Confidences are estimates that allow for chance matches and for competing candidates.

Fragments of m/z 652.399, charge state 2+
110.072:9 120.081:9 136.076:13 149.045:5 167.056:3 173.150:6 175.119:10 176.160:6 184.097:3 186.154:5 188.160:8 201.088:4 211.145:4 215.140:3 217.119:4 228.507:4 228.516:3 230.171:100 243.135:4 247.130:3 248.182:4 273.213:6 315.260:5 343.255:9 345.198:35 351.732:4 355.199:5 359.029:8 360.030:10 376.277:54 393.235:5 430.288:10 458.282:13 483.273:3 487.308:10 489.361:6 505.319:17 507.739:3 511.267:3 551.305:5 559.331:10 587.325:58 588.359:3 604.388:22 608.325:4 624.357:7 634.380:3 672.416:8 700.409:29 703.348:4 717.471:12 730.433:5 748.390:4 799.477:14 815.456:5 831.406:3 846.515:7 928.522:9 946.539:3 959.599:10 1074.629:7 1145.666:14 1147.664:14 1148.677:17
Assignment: [TMT6plex]-DLEIVEK[TMT6plex] (low); else [TMT6plex]-LDELVEK[TMT6plex] (low)
The evidence is split between these peptides.
Precursor neutral mass: 1302.783 Da
Explained peaks, assuming the first: 230.17 is whole tag, 587.33 is b3, 376.28 is y1, 345.20 is b1, 700.41 is b4, 604.39 is y3, 505.32 is y2, 799.48 is b5, 458.28 is b2, 717.47 is y4, 430.29 is a2, 959.60 is y6, 487.31 is y2-H2O, 559.33 is a3, 928.52 is b6, 672.42 is a4, 846.52 is y5, 243.14 is LE internal, 215.14 is LE-CO internal

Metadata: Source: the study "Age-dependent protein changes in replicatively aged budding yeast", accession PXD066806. Species: Saccharomyces cerevisiae. The study asks which nuclear proteins change in abundance in the earliest stages of replicative aging in budding yeast. Nuclei from young daughter cells (about 0-2 generations) and moderately aged mother cells (about 6-7 generations) from mini-chemostat aging devices were compared by TMT proteomics, with 5 biological replicates per group multiplexed together. Recorded for this sample: strain: BY4743 (diploid); material: isolated nuclei. Proteins were cut into peptides with trypsin. Instrument for these spectra: Q Exactive.